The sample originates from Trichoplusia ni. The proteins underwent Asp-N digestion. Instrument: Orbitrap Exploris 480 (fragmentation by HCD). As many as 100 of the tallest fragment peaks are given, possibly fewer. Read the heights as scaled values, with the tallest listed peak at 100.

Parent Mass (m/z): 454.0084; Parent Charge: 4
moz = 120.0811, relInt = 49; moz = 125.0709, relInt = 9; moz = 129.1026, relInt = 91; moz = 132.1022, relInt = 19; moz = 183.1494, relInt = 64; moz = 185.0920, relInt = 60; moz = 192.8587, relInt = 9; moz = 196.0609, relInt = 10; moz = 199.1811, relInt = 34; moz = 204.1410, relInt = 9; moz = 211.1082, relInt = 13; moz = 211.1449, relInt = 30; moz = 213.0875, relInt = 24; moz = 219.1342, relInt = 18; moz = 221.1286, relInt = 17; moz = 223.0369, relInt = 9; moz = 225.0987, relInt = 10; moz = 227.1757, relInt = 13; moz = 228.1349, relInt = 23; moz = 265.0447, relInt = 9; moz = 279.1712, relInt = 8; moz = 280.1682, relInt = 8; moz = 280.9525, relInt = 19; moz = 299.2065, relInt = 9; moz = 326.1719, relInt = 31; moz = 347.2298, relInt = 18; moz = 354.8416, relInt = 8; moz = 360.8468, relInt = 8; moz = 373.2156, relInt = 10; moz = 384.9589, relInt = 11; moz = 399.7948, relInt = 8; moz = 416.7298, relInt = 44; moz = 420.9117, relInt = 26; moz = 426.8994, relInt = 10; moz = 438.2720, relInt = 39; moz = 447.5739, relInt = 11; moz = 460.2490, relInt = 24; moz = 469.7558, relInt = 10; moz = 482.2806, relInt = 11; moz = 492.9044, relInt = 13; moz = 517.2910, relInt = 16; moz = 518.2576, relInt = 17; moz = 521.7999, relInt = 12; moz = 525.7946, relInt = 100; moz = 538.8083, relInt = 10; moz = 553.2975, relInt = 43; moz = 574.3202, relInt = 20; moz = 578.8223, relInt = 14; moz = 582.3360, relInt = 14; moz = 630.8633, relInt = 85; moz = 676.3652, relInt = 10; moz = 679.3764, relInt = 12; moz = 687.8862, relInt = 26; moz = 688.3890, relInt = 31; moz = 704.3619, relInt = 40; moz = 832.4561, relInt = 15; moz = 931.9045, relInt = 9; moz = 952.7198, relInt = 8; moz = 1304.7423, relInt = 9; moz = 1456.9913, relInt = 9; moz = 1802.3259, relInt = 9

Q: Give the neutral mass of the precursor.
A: A neutral mass of 1812.004 Da follows from (m/z − 1.00728) × 4.

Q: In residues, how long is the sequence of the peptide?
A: Residues: 16.

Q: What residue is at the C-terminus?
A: Leucine or isoleucine (L/I)

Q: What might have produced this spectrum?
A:
#1 DPLINPISHRHSVKSL | 99%

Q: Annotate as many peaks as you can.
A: y1 (132.10), a2 (185.09), b2 (213.09), y2 (219.13), b3 (326.17), y3 (347.23), y11 3+ (420.91), int PLIN (438.27), y8 2+ (482.28), int SHRH (518.26), y9 2+ (525.79), b5 (553.30), y10 2+ (582.34), y11 2+ (630.86), y12-NH3 2+ (679.38), y12 2+ (687.89), y12 2+ iso1 (688.39), b8-H2O (832.46)

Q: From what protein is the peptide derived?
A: Pre-mRNA-processing-splicing factor 8 (LOC113502029, A0A7E5WFK0), residues 381 to 396.